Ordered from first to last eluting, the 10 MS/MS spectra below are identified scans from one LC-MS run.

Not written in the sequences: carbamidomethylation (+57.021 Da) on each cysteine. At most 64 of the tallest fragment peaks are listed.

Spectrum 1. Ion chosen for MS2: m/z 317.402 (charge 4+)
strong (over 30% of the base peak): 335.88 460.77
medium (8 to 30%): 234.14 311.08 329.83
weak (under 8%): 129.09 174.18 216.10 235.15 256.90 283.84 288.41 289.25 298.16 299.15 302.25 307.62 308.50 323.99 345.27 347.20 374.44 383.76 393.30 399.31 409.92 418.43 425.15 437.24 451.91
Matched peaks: 234.14 y2; 347.20 y3; 418.43 y4; 311.08 y6++; 425.15 b7++; 460.77 b8++; 129.09 y1-H2O; 216.10 y2-H2O
Likeliest peptide: AWHDHSDAISK (firm, 99%)
Mods: none
Backbone bonds with an ion: 4 of 10
Protein match: Alkyl hydroperoxide reductase C (ahpC, P0A0B5)
Protein's organism: Staphylococcus aureus

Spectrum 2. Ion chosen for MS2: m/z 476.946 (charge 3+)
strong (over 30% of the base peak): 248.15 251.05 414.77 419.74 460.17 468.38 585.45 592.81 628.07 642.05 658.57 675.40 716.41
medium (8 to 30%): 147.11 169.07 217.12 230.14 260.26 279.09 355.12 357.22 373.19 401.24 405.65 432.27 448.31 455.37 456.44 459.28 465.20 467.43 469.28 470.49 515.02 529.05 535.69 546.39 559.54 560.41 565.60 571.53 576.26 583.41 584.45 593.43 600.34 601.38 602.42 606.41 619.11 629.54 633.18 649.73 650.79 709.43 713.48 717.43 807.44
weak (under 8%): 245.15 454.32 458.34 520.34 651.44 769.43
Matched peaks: 147.11 y1; 260.26 y2; 373.19 y3; 601.38 y5; 716.41 y6; 515.02 y9++; 592.81 y10++; 658.57 y11++; 245.15 b2; 401.24 b3; 713.48 b6; 357.22 b6++; 414.77 b7++; 529.05 b9++; 642.05 b11++; 454.32 y4-H2O; 455.37 y4-NH3; 583.41 y5-H2O; 217.12 a2; 585.45 b10++ or b5; 602.42 y5 M+1; 717.43 y6 M+1
Likeliest peptide: LMRPSKDEVLIK (firm, 99%)
Mods: none
Backbone bonds with an ion: 8 of 11
Protein match: Uncharacterized protein (NWMN_0575, A0A0H3K6J3)
Protein's organism: Staphylococcus aureus

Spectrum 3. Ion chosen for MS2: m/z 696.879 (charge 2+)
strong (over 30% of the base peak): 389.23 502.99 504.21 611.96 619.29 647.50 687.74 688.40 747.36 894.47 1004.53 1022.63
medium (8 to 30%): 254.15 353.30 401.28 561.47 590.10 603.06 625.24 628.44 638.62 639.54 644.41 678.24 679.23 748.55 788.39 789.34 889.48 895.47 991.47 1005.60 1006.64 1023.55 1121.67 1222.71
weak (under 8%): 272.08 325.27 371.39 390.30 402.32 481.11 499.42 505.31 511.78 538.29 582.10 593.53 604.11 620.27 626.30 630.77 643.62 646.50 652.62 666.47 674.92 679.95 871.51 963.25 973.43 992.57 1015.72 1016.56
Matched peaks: 389.23 y3; 504.21 y4; 619.29 y5; 747.36 y6; 894.47 y7; 1022.63 y8; 511.78 y8++; 1121.67 y9; 561.47 y9++; 1222.71 y10; 611.96 y10++; 647.50 y11++; 272.08 b3; 499.42 b5; 889.48 b8; 1004.53 b9; 603.06 y10-H2O++; 254.15 b3-H2O; 353.30 b4-H2O; 871.51 b8-H2O; 502.99 b9++ or y8-H2O++; 687.74 precursor-H2O++; 390.30 y3 M+1; 505.31 y4 M+1; 620.27 y5 M+1; 748.55 y6 M+1; 895.47 y7 M+1; 1005.60 b9 M+1; 1023.55 y8 M+1
Likeliest peptide: VATVQFKDDLTR (firm, 99%)
Mods: none
Backbone bonds with an ion: 9 of 11
Protein match: Multifunctional fusion protein (secDF, A0A0H3K8W4)
Protein's organism: Staphylococcus aureus

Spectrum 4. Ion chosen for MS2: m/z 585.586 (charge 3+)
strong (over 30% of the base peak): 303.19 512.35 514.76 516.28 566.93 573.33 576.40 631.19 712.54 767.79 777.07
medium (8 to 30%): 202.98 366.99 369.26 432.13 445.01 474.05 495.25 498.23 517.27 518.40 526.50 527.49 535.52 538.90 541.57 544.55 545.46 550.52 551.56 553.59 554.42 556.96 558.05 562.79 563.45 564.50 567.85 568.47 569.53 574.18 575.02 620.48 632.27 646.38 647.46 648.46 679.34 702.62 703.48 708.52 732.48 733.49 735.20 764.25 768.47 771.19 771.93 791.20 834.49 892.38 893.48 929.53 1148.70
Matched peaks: 369.26 y3; 516.28 y4; 732.48 y6; 432.13 y7++; 566.93 y10++; 712.54 y12++; 777.07 y13++; 518.40 y13+++; 834.49 y14++; 202.98 b2; 495.25 b4; 892.38 b8; 512.35 b9++; 562.79 b10++; 620.48 b11++; 791.20 b14++; 498.23 y4-H2O; 631.19 y5 or y11++; 517.27 y4 M+1; 733.49 y6 M+1; 893.48 b8 M+1
Likeliest peptide: SDEYKGPDMTDFGHR (firm, 99%)
Mods: none
Backbone bonds with an ion: 11 of 14
Protein match: Thymidylate synthase (thyA, A6QGX8)
Protein's organism: Staphylococcus aureus

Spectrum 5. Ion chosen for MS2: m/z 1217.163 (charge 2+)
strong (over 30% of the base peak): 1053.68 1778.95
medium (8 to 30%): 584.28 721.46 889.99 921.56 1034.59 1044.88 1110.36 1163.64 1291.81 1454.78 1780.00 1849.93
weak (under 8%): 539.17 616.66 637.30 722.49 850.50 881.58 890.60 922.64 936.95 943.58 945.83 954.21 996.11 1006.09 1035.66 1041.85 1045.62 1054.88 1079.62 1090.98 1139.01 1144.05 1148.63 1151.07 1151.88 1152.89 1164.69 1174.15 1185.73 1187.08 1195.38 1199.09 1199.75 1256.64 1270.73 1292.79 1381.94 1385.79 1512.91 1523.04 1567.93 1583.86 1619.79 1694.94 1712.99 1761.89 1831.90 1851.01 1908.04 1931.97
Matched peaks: 584.28 y5; 721.46 y6; 850.50 y7; 921.56 y8; 1034.59 y9; 1163.64 y10; 1291.81 y11; 1454.78 y12; 1567.93 y13; 1778.95 y15; 889.99 y15++; 1908.04 y16; 1053.68 y18++; 1110.36 y19++; 1270.73 b11; 1512.91 b13; 1583.86 b14; 1712.99 b15; 1849.93 b16; 1761.89 y15-NH3; 996.11 y17-H2O++; 637.30 b6-H2O; 1694.94 b15-H2O; 1831.90 b16-H2O; 722.49 y6 M+1; 922.64 y8 M+1; 1035.66 y9 M+1; 1164.69 y10 M+1; 1292.79 y11 M+1; 1780.00 y15 M+1; 1851.01 b16 M+1
Likeliest peptide: LTIPTEPNLYKELAEHPNVVR (firm, 99%)
Mods: none
Backbone bonds with an ion: 13 of 20
Protein match: Fructose-bisphosphate aldolase class 1 (fda, A6QK93)
Protein's organism: Staphylococcus aureus

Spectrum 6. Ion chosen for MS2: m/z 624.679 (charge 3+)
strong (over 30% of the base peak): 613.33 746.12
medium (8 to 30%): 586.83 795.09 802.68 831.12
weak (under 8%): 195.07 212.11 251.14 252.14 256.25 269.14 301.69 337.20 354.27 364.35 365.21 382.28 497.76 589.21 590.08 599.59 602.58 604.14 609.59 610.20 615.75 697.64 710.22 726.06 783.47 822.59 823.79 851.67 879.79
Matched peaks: 602.58 y5; 615.75 y11++; 746.12 y13++; 497.76 y13+++; 802.68 y14++; 831.12 y15++; 586.83 y16+++; 269.14 b3; 382.28 b4; 252.14 b3-NH3; 365.21 b4-NH3; 354.27 a4
Likeliest peptide: NPGIPYTVSIIDEAVKR (good, 90%)
Mods: none
Backbone bonds with an ion: 6 of 16
Protein match: UDP-N-acetylmuramoylalanine--D-glutamate ligase (murD, A6QG83)
Protein's organism: Staphylococcus aureus

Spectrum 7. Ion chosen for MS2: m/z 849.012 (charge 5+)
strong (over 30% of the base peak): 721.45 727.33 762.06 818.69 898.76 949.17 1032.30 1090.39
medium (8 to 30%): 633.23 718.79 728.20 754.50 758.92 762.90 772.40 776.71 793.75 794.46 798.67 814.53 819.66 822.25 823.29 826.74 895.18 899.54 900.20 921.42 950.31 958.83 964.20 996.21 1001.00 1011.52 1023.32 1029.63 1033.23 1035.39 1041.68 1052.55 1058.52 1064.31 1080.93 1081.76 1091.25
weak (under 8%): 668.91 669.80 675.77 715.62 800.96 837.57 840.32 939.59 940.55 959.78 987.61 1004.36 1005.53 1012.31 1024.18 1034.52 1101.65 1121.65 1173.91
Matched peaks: 794.46 y7; 668.91 y12++; 762.06 y14++; 818.69 y15++; 898.76 y16++; 949.17 y17++; 1041.68 y19++; 1090.39 y20++; 727.33 y20+++; 939.59 b8; 1052.55 b9; 1032.30 b18++; 921.42 b8-H2O; 1034.52 b9-H2O
Likeliest peptide: ELFEEYGAISAPIHDENFPGQTCISVNEEVAHGIPSKR (good, 90%)
Mods: only the fixed ones
Backbone bonds with an ion: 10 of 37
Protein match: Methionine aminopeptidase (map, P0A078)
Protein's organism: Staphylococcus aureus

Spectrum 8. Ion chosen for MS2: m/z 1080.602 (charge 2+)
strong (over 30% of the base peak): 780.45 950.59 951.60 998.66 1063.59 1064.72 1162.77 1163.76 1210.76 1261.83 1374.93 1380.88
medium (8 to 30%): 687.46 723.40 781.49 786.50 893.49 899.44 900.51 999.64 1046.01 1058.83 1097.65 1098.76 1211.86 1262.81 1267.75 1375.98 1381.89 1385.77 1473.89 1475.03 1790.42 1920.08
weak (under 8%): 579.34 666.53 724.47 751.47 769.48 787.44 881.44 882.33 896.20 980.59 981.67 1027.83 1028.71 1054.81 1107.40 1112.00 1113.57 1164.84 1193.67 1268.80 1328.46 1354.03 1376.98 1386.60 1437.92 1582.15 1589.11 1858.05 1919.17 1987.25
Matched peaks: 579.34 y5; 666.53 y6; 723.40 y7; 780.45 y8; 893.49 y9; 950.59 y10; 1063.59 y11; 1162.77 y12; 1261.83 y13; 1374.93 y14; 1473.89 y15; 1919.17 y19; 687.46 b6; 786.50 b7; 899.44 b8; 998.66 b9; 1097.65 b10; 1210.76 b11; 1267.75 b12; 1380.88 b13; 1437.92 b14; 1858.05 b18; 769.48 b7-NH3; 881.44 b8-H2O; 980.59 b9-H2O; 1193.67 b11-NH3; 724.47 y7 M+1; 781.49 y8 M+1; 787.44 b7 M+1; 900.51 b8 M+1; 951.60 y10 M+1; 999.64 b9 M+1; 1064.72 y11 M+1; 1098.76 b10 M+1; 1163.76 y12 M+1; 1211.86 b11 M+1; 1262.81 y13 M+1; 1268.80 b12 M+1; 1375.98 y14 M+1; 1381.89 b13 M+1; 1475.03 y15 M+1
Likeliest peptide: IKENSDVLVVIGIGGSYLGAR (firm, 99%)
Mods: none
Backbone bonds with an ion: 13 of 20
Protein match: Glucose-6-phosphate isomerase (pgi, A6QFH3)
Protein's organism: Staphylococcus aureus

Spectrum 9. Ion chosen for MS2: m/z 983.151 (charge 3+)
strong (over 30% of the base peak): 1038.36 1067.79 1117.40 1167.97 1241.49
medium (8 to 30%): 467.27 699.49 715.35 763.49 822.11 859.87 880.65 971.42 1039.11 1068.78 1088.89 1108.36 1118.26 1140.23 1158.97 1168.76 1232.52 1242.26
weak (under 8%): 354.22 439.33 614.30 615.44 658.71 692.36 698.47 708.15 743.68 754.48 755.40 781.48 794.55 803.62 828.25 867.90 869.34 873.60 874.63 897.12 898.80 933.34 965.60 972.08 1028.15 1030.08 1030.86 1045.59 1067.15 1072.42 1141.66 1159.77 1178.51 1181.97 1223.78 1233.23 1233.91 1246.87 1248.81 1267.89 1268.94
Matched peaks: 1178.51 y9; 1038.36 y17++; 1088.89 y18++; 1117.40 y19++; 1167.97 y20++; 1241.49 y21++; 354.22 b3; 467.27 b4; 614.30 b5; 715.35 b6; 873.60 b8; 1108.36 y19-H2O++ or y19-NH3++; 1158.97 y20-H2O++ or y20-NH3++; 1232.52 y21-H2O++ or y21-NH3++; 615.44 b5 M+1; 874.63 b8 M+1
Likeliest peptide: (-17.03)-QLEIFTGTPIMFTAVHNINDDRFER (firm, 99%)
Mods: cyclisation to pyroglutamate on the N-terminus
Backbone bonds with an ion: 7 of 24
Protein match: Putative 5'(3')-deoxyribonucleotidase (SAV0725, P66840)
Protein's organism: Staphylococcus aureus

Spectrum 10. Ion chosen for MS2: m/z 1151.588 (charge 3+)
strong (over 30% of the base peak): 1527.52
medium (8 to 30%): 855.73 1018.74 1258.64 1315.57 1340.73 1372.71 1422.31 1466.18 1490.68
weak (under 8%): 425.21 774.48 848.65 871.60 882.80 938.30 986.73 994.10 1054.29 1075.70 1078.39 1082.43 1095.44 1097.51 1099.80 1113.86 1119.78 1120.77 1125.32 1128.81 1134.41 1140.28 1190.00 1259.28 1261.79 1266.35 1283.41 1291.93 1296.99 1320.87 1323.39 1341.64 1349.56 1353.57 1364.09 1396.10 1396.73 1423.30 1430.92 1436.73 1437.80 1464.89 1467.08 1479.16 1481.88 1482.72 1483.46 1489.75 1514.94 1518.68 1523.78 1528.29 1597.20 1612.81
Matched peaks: 871.60 y7; 1099.80 y9; 938.30 y16++; 1190.00 y21++; 1296.99 y23++; 1490.68 y26++; 774.48 b7; 1075.70 b10; 1261.79 b12; 1481.88 b14; 1291.93 b24++; 1597.20 b29++; 855.73 b24-H2O+++
Likeliest peptide: DGTSIHYSTLGEGYPIVLIHTVLDNYSVFNK (good, 90%)
Mods: none
Backbone bonds with an ion: 10 of 30
Protein match: Hydrolase (NWMN_0584, A0A0H3K7C3)
Protein's organism: Staphylococcus aureus

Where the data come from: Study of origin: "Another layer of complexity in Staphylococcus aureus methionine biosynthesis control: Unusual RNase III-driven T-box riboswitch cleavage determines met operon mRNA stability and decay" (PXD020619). The sample comes from Staphylococcus aureus subsp. aureus str. Newman. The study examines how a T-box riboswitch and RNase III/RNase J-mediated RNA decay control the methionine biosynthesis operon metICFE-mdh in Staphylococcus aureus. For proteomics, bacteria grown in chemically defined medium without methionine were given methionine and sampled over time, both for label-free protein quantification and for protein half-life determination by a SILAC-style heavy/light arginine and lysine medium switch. Sample details: strain: Newman; material: cells; medium: chemically defined medium without methionine; treatment: methionine addition after methionine deprivation; dose: 10 mM methionine; time: 240 min after methionine addition; method: Orbitrap Elite, label-free. Cleavage enzyme: trypsin. Ions fragmented via CID. Expect fragment mass errors of up to 0.5 m/z.